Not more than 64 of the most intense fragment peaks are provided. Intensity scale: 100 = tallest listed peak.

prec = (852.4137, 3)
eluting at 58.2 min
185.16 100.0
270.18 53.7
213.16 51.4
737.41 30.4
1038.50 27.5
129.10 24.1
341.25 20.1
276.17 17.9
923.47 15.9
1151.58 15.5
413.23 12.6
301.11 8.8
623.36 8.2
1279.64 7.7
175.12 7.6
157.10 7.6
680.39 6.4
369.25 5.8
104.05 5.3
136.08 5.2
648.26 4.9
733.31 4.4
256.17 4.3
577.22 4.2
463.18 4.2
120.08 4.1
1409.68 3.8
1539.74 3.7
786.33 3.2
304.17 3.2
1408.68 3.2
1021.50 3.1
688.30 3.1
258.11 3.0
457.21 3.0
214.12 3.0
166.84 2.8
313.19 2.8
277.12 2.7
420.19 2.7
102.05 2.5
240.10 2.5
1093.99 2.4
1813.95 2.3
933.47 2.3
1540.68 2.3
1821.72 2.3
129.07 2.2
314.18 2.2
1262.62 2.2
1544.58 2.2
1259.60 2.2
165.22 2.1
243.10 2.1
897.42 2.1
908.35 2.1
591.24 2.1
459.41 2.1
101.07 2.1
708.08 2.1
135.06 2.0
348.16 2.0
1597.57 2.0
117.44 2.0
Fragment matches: y1 175.12 | y2 276.17 | y3 413.23 | y5 623.36 | y6 680.39 | y7 737.41 | y9 923.47 | y10 1038.50 | y11 1151.58 | y12 1279.64 | y13 1408.68 | y21²⁺ 1093.99 | b2 213.16 | b3 270.18 | b4 369.25 | y12-NH3 1262.62 | a2 185.16 | a4 341.25 | int GA 129.07 | int VG-CO 129.10 | int VG 157.10 | int GVG 214.12 | int EQ-H2O 240.10 | int VGV 256.17 | int EQ 258.11 | int FE 277.12 | int GGAD 301.11 | int VGVG 313.19 | int ADFE 463.18 | Imm-Q 101.07 | Imm-E 102.05 | Imm-M 104.05 | Imm-F 120.08 | y13 M+1 1409.68
Call: IVGVGGADFEAMEQLDADGGPLHTR, probability 99%
Chemical formula: C109H171N31O38S
Theoretical neutral mass: 2554.2122 Da
Precursor mass error: +2.8 ppm
Backbone bonds with an ion: 14 of 24
Neutral mass: 2554.219 Da
Order not shown by the fragments: I1-V2, G5-M12, A17-D18, P21-L22

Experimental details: The specimen is from Homo sapiens. Sample conditions: clinical group: histologically normal; time: adult; material: monocytes; extract: basic reversed-phase peptide fractionation; method: basic reversed-phase fractionation, LTQ Orbitrap Velos; fraction: 09. The data were collected using HCD fragmentation.